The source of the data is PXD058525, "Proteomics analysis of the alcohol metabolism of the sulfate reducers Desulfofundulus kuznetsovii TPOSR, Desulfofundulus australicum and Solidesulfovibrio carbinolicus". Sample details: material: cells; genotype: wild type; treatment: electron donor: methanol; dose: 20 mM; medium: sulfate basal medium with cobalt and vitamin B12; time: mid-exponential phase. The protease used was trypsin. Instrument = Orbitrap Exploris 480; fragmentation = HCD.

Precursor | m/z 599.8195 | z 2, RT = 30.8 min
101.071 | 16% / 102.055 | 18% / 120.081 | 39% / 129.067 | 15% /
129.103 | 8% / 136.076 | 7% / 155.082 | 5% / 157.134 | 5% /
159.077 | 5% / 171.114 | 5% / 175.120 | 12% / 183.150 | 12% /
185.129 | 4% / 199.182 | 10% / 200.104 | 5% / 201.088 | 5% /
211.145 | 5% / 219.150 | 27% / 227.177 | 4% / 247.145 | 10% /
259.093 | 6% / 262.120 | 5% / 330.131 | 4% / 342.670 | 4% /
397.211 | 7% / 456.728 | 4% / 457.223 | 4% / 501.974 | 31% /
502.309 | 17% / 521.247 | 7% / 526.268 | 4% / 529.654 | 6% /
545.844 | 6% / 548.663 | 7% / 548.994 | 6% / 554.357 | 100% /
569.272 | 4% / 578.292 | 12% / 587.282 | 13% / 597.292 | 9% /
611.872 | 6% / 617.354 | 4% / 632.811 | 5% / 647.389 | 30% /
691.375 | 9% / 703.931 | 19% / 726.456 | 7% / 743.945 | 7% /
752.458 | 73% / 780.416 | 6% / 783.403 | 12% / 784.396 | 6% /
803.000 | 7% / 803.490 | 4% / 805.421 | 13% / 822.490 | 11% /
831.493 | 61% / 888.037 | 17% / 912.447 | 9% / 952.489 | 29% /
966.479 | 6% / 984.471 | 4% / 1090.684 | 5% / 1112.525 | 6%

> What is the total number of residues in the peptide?
It has 10 residues.

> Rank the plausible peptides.
FVFNLNTTSR, 0.99

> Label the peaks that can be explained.
immonium F (120.08), y8 (952.49), a2 (219.15), y7 (805.42), y1 (175.12), y5 (578.29), b2 (247.15), y6 (691.38)
Looks chimeric with: GAAGDKSPVEEALIGTPIADPKRPVEILR (5+, m/z 600.74): b2 (129.07), b3 (200.10), b7 (587.28), y6 (726.46), b9 (783.40), b10 (912.45), b12 (1112.53)